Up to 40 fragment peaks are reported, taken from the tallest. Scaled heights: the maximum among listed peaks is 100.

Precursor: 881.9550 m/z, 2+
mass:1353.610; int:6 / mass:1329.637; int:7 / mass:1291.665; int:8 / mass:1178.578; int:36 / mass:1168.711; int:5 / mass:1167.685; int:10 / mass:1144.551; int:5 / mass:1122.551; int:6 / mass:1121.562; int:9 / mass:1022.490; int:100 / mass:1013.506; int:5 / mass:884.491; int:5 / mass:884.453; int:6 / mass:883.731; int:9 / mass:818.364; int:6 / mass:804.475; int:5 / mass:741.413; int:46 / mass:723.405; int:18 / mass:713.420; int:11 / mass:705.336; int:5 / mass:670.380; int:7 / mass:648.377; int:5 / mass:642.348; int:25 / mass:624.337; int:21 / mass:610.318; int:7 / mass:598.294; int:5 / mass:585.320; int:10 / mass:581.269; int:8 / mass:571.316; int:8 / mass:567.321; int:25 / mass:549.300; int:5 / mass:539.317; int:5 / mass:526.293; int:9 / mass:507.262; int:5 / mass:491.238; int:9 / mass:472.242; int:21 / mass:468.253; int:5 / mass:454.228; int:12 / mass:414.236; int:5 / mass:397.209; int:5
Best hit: AAVETLGVPC(+71.04)FLGGMAR
ID confidence: good, 90%
Elemental formula: C77H127N21O22S2 | Calculated monoisotopic mass: 1761.8906 Da | Matched intensity: 69% | Cleavages seen: 5 of 16 | From protein: 2-hydroxyacyl-CoA lyase 2 (ILVBL, A1L0T0) | Residues: 306-322
Peaks accounted for:
mass:1353.610; int:6; ion:? / mass:1329.637; int:7; ion:? / mass:1291.665; int:8; ion:y12 / mass:1178.578; int:36; ion:y11 / mass:1168.711; int:5; ion:? / mass:1167.685; int:10; ion:? / mass:1144.551; int:5; ion:? / mass:1122.551; int:6; ion:? / mass:1121.562; int:9; ion:y10 / mass:1022.490; int:100; ion:y9 / mass:1013.506; int:5; ion:? / mass:884.491; int:5; ion:? / mass:884.453; int:6; ion:? / mass:883.731; int:9; ion:? / mass:818.364; int:6; ion:? / mass:804.475; int:5; ion:? / mass:741.413; int:46; ion:b8 / mass:723.405; int:18; ion:b8-H2O / mass:713.420; int:11; ion:a8 / mass:705.336; int:5; ion:? / mass:670.380; int:7; ion:? / mass:648.377; int:5; ion:? / mass:642.348; int:25; ion:b7 / mass:624.337; int:21; ion:b7-H2O / mass:610.318; int:7; ion:? / mass:598.294; int:5; ion:? / mass:585.320; int:10; ion:b6 / mass:581.269; int:8; ion:? / mass:571.316; int:8; ion:? / mass:567.321; int:25; ion:b6-H2O / mass:549.300; int:5; ion:? / mass:539.317; int:5; ion:? / mass:526.293; int:9; ion:? / mass:507.262; int:5; ion:? / mass:491.238; int:9; ion:y5 / mass:472.242; int:21; ion:b5 / mass:468.253; int:5; ion:? / mass:454.228; int:12; ion:b5-H2O / mass:414.236; int:5; ion:? / mass:397.209; int:5; ion:?

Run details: Sample species: Homo sapiens. Conditions of this sample: material: cerebral cortex; clinical group: chronic traumatic encephalopathy; extract: sarkosyl-insoluble fraction. Proteins were digested with trypsin. The spectra were recorded on timsTOF Pro.